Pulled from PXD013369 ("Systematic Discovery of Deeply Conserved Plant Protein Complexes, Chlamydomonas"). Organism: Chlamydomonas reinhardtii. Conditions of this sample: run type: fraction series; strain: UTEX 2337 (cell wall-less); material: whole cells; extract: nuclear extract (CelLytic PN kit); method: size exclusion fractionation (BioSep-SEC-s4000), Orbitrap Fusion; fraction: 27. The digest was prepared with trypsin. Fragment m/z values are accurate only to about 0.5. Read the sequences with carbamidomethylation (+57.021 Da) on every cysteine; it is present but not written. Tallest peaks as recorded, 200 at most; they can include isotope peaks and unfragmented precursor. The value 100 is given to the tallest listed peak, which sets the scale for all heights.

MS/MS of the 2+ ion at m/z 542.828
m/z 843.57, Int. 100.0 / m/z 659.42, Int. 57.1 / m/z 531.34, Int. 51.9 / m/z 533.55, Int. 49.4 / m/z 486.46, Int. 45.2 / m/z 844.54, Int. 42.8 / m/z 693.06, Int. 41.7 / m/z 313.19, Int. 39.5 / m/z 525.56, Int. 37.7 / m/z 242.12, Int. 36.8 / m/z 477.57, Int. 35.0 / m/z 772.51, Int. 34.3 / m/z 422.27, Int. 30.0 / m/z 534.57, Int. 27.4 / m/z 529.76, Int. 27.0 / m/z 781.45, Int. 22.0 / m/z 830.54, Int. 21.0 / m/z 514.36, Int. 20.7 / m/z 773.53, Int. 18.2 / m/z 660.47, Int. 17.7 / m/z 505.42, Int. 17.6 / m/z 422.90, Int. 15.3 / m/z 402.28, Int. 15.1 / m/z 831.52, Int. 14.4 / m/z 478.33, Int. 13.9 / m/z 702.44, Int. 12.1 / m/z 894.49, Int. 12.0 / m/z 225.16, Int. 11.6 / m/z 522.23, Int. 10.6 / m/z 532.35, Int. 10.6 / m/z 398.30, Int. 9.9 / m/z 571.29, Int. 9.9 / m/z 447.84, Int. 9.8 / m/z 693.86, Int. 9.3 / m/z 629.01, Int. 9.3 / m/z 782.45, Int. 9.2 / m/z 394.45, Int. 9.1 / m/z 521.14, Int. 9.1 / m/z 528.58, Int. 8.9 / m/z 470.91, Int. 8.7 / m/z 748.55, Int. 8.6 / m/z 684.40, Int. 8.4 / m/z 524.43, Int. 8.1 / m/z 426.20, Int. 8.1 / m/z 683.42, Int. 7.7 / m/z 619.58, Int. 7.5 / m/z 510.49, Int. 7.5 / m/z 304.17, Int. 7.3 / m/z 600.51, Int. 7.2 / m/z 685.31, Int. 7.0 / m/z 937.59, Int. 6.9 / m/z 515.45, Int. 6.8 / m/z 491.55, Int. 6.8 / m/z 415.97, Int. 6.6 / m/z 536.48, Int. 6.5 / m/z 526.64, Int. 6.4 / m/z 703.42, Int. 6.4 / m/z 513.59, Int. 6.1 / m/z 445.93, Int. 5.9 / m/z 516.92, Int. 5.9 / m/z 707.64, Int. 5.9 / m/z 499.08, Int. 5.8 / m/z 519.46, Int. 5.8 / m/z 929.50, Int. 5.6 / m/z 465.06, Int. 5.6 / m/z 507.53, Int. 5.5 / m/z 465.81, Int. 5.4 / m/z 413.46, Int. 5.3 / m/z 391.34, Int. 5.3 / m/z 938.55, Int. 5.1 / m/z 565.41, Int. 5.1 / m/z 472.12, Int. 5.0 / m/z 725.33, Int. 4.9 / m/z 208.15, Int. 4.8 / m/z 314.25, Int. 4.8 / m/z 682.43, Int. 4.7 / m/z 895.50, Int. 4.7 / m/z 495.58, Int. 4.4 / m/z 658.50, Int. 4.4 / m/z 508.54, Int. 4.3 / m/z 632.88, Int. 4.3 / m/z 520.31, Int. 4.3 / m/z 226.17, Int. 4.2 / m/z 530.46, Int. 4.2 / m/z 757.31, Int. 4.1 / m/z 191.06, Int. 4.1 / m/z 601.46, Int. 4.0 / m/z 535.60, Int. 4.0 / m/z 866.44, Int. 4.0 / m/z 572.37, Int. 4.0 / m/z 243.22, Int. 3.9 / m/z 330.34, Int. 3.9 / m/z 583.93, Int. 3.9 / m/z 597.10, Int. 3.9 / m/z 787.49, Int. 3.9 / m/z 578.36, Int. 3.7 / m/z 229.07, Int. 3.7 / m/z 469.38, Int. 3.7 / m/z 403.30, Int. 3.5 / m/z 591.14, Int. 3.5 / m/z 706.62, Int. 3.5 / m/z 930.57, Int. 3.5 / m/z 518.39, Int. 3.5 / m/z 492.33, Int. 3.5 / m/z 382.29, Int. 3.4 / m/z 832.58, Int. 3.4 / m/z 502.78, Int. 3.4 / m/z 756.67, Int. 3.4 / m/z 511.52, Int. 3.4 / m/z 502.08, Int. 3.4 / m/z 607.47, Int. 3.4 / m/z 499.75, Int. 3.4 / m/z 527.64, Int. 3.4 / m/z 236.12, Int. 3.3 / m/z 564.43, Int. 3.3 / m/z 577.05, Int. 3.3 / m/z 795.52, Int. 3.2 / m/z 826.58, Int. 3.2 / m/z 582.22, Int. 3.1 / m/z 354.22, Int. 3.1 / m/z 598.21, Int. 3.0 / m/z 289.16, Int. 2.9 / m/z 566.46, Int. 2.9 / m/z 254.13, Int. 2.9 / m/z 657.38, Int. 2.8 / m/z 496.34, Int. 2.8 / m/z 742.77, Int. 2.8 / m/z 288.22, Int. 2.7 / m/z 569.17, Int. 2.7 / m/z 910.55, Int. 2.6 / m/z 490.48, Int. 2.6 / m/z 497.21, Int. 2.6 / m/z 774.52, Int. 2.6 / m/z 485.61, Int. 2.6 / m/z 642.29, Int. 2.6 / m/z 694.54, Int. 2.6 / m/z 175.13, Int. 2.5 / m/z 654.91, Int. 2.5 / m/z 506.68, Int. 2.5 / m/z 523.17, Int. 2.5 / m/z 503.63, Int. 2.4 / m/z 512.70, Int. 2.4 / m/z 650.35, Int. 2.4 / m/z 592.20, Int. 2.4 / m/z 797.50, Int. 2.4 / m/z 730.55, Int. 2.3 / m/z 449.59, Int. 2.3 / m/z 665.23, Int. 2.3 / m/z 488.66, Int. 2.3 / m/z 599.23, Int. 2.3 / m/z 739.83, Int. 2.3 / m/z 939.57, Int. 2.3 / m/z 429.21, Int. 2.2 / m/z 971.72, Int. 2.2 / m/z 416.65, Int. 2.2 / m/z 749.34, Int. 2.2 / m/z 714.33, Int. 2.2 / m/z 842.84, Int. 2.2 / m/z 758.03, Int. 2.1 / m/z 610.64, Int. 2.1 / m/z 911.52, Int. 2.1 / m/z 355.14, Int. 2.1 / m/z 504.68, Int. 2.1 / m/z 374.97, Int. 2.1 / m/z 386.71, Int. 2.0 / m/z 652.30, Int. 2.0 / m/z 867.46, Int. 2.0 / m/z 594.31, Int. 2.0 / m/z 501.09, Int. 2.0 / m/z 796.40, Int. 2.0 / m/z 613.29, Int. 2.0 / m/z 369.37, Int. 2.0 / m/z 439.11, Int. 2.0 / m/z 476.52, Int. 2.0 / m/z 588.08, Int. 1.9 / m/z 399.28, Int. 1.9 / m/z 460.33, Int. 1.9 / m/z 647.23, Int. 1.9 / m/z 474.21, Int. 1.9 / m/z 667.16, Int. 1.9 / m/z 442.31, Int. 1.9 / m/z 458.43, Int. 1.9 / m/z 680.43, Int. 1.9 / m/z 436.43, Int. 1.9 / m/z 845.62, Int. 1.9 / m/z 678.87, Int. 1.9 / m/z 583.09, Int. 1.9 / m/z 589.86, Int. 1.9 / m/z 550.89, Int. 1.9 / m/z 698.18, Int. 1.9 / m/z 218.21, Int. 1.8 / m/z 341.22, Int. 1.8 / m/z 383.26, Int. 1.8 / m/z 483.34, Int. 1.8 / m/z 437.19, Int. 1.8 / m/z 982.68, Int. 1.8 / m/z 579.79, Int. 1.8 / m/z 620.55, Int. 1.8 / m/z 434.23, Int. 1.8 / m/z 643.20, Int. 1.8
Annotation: 175.13: y1 +R, 288.22: y2 +L, 402.28: y3 +N, 531.34: y4 +E, 659.42: y5 +K, 772.51: y6 +I, 843.57: y7 +A, 422.27: y7^2+, 486.46: y8^2+ +Q, 242.12: b2 +IQ, 313.19: b3 +A, 426.20: b4 +I, 683.42: b6 +KE, 797.50: b7 +N, 910.55: b8 +L, 225.16: b2-NH3, 398.30: a4, 533.55: parent-H2O^2+, 403.30: y3 isotope, 532.35: y4 isotope, 660.47: y5 isotope, 773.53: y6 isotope, 844.54: y7 isotope
Proposed sequence: IQAIKENLR
Confidence: 0.99
Formula: C47H85N15O14; Monoisotopic mass: 1083.6400 Da; Share of listed intensity explained: 39%; Backbone bonds with an ion: 8 of 8; Source protein: Proton pump-interactor 1 (CHLRE_03g194350v5, A0A2K3DYI3); Taxon: Chlamydomonas reinhardtii; Stretches of unproven order: none